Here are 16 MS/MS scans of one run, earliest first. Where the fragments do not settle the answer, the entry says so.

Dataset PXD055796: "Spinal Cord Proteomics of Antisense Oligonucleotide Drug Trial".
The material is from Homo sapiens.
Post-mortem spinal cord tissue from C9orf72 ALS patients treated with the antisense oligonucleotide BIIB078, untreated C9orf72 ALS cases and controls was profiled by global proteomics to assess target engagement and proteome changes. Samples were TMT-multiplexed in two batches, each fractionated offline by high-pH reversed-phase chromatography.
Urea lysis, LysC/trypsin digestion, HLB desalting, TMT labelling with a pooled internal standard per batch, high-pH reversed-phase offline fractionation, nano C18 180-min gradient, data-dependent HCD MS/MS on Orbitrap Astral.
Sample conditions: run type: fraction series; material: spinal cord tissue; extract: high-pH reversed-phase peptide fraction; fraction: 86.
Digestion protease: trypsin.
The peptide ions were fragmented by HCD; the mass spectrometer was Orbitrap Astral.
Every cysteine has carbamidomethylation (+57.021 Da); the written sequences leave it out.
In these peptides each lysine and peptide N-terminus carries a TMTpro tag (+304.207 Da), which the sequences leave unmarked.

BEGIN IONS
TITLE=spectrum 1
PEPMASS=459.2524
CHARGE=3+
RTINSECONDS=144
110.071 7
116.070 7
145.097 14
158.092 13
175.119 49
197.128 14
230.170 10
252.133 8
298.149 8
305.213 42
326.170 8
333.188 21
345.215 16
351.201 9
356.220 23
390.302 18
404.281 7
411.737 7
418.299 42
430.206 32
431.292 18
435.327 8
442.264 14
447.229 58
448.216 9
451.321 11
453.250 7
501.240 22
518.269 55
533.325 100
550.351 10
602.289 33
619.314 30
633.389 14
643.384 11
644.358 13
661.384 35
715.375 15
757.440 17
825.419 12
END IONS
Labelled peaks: nothing assigned
Suggested sequence: unidentified

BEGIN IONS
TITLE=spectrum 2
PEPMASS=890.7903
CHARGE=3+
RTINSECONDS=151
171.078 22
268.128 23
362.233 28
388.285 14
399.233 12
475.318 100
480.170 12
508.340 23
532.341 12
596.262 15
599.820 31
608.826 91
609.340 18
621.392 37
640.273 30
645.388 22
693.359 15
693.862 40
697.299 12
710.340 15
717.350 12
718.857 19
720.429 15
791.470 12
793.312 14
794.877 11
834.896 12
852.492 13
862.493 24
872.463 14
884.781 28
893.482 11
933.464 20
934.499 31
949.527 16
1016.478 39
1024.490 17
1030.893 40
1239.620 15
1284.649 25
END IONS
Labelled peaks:
mz,ion
171.078,internal-P[+15.9949]G
268.128,internal-P[+15.9949]GP
362.233,b1
475.318,b2
508.340,y2
599.820,y10-H2O^2
608.826,y10^2
621.392,y3
645.388,b4
693.862,y12^2
884.781,prec-H2O^3
949.527,y7
1284.649,b11
Suggested sequence: GLP[+15.9949]GPP[+15.9949]GSNGNP[+15.9949]GPP[+15.9949]GPSGSP[+15.9949]GK
Chance of being right: 35%

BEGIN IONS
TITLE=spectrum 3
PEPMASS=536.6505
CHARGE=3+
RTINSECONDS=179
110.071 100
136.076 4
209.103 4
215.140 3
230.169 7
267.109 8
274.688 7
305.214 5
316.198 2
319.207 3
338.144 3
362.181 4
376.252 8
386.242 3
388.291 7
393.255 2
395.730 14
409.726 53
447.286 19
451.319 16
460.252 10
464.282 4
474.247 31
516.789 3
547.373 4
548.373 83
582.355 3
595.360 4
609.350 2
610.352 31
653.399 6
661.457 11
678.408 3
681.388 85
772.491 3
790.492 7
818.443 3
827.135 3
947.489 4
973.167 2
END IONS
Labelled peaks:
mz,ion
110.071,immonium H
136.076,immonium Y
209.103,internal-AH
267.109,internal-HE
274.688,y2^2
305.214,tag ion
338.144,internal-AHE
376.252,b1
409.726,b5^2
447.286,b2
451.319,y1
464.282,y5^2
474.247,b6^2
548.373,y2
582.355,a3
610.352,b3
661.457,y3
681.388,b4
772.491,y4-H2O
790.492,y4
818.443,b5
947.489,b6
Suggested sequence: AAYAHELPK
Chance of being right: 99%

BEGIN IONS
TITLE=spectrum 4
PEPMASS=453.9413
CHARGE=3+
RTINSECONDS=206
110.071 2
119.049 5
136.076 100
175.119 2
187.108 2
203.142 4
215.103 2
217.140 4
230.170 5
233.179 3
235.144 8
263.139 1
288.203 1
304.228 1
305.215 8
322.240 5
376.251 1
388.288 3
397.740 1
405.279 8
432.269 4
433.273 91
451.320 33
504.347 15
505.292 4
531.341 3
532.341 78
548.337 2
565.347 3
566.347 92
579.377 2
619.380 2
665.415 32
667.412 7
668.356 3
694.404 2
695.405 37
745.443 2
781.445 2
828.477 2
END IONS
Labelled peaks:
mz,ion
136.076,immonium Y
235.144,internal-VY-CO
263.139,internal-VY
305.215,tag ion
376.251,b1
405.279,a2
433.273,b2
451.320,y1
504.347,a3
532.341,b3
548.337,y2-H2O
566.347,y2
667.412,a4
695.405,b4
Suggested sequence: AGVYPDK as its M+2 isotope
Chance of being right: 90%

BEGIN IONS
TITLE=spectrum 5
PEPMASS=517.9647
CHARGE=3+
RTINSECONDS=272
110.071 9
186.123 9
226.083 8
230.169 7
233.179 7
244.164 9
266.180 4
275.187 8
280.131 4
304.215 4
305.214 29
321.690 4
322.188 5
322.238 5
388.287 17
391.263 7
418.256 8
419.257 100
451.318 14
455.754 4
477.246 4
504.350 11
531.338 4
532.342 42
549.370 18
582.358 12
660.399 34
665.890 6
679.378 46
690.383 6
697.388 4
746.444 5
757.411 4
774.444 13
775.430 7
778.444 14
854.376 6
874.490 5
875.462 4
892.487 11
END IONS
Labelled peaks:
mz,ion
305.214,tag ion
391.263,a1
419.257,b1
451.318,y1
504.350,a2
532.342,b2
582.358,y2
660.399,b3
679.378,y3
746.444,a4
757.411,b4-NH3
774.444,b4
778.444,y4
874.490,y5-H2O
875.462,y5-NH3
892.487,y5
Suggested sequence: NLQNVD[-18.0106]MK
Chance of being right: 90%

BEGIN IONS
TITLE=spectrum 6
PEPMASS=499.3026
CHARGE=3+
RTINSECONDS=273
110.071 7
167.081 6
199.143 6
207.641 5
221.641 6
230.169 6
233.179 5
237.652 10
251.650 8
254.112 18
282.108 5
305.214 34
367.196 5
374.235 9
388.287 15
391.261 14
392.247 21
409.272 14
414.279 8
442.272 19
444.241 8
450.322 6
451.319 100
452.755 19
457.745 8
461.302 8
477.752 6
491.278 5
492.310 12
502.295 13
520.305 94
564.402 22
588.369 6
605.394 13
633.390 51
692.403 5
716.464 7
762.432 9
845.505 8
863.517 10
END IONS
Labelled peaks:
mz,ion
305.214,tag ion
392.247,b1
451.319,y1
492.310,a2
502.295,b2-H2O
520.305,b2
564.402,y2
605.394,a3
633.390,b3
716.464,y4-H2O
762.432,b4
845.505,y5-H2O
863.517,y5
Suggested sequence: SQLET[-18.0106]SLK
Chance of being right: 55%
Next best: SQLETS[-18.0106]LK (confidence 35%)

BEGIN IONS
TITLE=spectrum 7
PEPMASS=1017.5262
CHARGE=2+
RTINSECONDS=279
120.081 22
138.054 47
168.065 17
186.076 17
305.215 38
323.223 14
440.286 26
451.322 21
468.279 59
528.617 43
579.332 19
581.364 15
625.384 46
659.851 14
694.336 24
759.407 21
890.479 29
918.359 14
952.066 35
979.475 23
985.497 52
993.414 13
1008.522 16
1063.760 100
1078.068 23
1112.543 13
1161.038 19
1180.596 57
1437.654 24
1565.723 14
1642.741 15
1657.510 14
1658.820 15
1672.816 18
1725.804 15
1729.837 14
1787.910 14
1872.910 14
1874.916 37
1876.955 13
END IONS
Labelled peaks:
mz,ion
305.215,tag ion
440.286,a1
451.322,y1
468.279,b1
581.364,b2
625.384,y3
1008.522,prec-H2O^2
1112.543,b6
1565.723,b11-H2O
Suggested sequence: YICENQDS[-18.0106]ISSK
Chance of being right: 20%
Next best: YICENQD[-18.0106]SISSK (confidence 20%)

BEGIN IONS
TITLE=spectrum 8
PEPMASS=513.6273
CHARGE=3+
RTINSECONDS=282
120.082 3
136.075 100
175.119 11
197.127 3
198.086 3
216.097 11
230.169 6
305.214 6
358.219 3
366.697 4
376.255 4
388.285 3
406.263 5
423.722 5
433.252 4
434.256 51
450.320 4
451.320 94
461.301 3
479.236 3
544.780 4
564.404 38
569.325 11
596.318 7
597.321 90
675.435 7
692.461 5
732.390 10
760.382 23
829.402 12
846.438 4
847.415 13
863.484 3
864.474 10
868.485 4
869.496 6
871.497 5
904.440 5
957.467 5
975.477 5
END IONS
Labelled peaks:
mz,ion
136.075,immonium Y
198.086,internal-SQ-H2O
216.097,internal-SQ
305.214,tag ion
406.263,a1
434.256,b1
451.320,y1
564.404,y2
569.325,a2
597.321,b2
675.435,y3-NH3
692.461,y3
732.390,a3
760.382,b3
829.402,b4-H2O
847.415,b4
957.467,b5-H2O
975.477,b5
Suggested sequence: EYYSQLK
Chance of being right: 99%

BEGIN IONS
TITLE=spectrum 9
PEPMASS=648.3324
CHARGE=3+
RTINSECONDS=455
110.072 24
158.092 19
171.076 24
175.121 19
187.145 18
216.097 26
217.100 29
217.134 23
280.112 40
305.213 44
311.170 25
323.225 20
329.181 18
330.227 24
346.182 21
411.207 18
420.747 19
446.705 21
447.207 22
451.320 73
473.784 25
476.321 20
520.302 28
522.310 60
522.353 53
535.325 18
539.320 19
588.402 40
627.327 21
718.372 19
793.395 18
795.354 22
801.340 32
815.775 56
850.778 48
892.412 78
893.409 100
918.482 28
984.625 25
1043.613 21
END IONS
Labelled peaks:
mz,ion
158.092,y1-NH3
175.121,y1
305.213,tag ion
446.705,y7^2
447.207,y7^2+i
520.302,b2
718.372,b4-H2O
795.354,y6
892.412,y7
893.409,y7+i
918.482,b6-H2O
Suggested sequence: TNESLSLPFQCQGR as its M+2 isotope
Chance of being right: 65%

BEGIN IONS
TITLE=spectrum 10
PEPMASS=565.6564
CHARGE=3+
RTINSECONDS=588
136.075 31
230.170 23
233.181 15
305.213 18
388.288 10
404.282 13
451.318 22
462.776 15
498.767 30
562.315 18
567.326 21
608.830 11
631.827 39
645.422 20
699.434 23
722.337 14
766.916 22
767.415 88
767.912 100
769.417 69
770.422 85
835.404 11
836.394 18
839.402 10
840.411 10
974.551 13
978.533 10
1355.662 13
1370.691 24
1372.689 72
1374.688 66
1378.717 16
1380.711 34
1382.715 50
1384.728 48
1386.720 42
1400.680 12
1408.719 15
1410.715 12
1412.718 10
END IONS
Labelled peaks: nothing assigned
Suggested sequence: unknown

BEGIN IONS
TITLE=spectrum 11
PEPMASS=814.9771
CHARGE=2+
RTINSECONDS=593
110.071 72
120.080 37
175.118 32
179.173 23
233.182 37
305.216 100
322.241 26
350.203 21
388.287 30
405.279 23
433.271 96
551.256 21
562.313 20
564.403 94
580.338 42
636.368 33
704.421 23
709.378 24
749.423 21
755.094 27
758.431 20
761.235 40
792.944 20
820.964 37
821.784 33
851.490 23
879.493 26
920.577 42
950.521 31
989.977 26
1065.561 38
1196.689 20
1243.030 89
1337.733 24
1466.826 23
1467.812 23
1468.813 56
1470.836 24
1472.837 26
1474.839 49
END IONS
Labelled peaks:
mz,ion
120.080,immonium F
305.216,tag ion
405.279,a1
433.271,b1
564.403,y2
580.338,b2
709.378,b3
749.423,b8^2
851.490,a5
879.493,b5
920.577,y6
950.521,b6
1065.561,b7
1196.689,y8
Suggested sequence: QFEGLADKL
Chance of being right: 99%

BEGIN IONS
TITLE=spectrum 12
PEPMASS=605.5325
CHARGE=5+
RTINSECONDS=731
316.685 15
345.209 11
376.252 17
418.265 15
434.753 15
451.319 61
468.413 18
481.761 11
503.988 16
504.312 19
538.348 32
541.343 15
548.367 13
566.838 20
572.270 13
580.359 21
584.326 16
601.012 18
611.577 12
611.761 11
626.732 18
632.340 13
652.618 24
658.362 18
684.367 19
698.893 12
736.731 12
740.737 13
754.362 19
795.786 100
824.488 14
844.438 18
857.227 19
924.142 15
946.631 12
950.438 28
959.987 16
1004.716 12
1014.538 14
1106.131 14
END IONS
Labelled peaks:
mz,ion
376.252,b1
451.319,y1
504.312,b2
538.348,y2
Suggested sequence: AQAGEGVRPSPMQLELRMVQ[+0.9840]SK as its M+2 isotope
Chance of being right: 20%
Next best: AQAGEGVRPSPMQ[+0.9840]LELRMVQSK as its M+2 isotope (confidence 10%); CDKCGKAFMSSSTLSK (confidence 10%); AQAGEGVRPSPMQLELRMVQSK as its M+3 isotope (confidence 5%)

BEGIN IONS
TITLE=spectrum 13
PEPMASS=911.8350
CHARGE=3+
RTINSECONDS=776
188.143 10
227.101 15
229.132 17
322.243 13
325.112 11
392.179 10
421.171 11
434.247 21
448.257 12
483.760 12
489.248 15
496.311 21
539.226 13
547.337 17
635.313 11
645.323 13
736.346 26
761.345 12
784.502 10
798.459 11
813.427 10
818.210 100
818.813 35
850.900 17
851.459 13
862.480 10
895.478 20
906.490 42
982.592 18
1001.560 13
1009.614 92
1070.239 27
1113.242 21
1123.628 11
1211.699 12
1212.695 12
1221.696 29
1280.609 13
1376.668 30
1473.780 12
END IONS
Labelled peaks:
mz,ion
784.502,y8
895.478,b6-H2O
1009.614,y11
1123.628,b8-NH3
1221.696,y13
Suggested sequence: ASYISSARLEQ[+0.9840]PDPGAVAAAAILR as its M+1 isotope
Chance of being right: 55%

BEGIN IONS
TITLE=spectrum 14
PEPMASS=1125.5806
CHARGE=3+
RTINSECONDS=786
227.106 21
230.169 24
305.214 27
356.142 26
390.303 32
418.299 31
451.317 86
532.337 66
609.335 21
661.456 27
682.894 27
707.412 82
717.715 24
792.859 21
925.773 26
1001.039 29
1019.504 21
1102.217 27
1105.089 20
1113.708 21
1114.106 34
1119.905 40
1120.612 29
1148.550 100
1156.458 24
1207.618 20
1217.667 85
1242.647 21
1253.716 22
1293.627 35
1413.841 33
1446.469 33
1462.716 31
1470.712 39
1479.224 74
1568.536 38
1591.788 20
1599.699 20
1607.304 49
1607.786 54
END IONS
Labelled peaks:
mz,ion
305.214,tag ion
356.142,internal-EPE
390.303,a1
418.299,b1
451.317,y1
532.337,b2
661.456,y3
707.412,y9^2
1001.039,y14^2
1019.504,b7
1105.089,y16-H2O^2
1113.708,y7
1114.106,y16^2
1119.905,prec-NH3^3
1148.550,b8
1293.627,b20^2
1413.841,y9
1462.716,b23^2
1470.712,y23-NH3^2
1479.224,y23^2
Suggested sequence: LNFN[-17.0265]GEGEPEELMVDNWRPAQPLK
Chance of being right: 35%

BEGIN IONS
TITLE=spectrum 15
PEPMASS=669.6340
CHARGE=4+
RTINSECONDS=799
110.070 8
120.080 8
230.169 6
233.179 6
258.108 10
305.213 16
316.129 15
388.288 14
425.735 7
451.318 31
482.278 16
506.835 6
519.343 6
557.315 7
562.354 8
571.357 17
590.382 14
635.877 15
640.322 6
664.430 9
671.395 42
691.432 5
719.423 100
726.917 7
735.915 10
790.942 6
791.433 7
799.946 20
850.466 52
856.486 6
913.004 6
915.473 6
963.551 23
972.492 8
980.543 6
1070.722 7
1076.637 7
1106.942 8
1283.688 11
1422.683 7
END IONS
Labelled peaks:
mz,ion
258.108,internal-QE
305.213,tag ion
451.318,y1
506.835,y3^2
519.343,b2
562.354,y4-H2O^2
571.357,y4^2
590.382,b3
635.877,y5^2
671.395,y6^2
691.432,a4
719.423,b4
726.917,y7-H2O^2
735.915,y7^2
790.942,y8-H2O^2
791.433,y8-NH3^2
799.946,y8^2
850.466,b5
856.486,y9^2
963.551,b6
1076.637,b7
Suggested sequence: TLAEMLLQEAEEEKK as its M+1 isotope
Chance of being right: 99%

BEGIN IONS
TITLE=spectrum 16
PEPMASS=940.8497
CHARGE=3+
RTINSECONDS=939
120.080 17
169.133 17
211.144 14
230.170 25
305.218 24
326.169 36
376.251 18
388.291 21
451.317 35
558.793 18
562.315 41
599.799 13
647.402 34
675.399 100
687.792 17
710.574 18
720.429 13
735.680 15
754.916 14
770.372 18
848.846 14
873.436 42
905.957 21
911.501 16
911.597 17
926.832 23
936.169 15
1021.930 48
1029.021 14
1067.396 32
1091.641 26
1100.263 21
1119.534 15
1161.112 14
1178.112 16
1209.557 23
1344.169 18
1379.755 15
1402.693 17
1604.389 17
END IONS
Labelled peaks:
mz,ion
120.080,immonium F
326.169,internal-PVE
376.251,b1
451.317,y1
562.315,b3
647.402,a4
675.399,b4
Suggested sequence: AEGIPVEMVVIGDDSAFTVLK and a sodium ion in place of a proton (+21.982 Da), position not fixed by the fragments
Chance of being right: 40%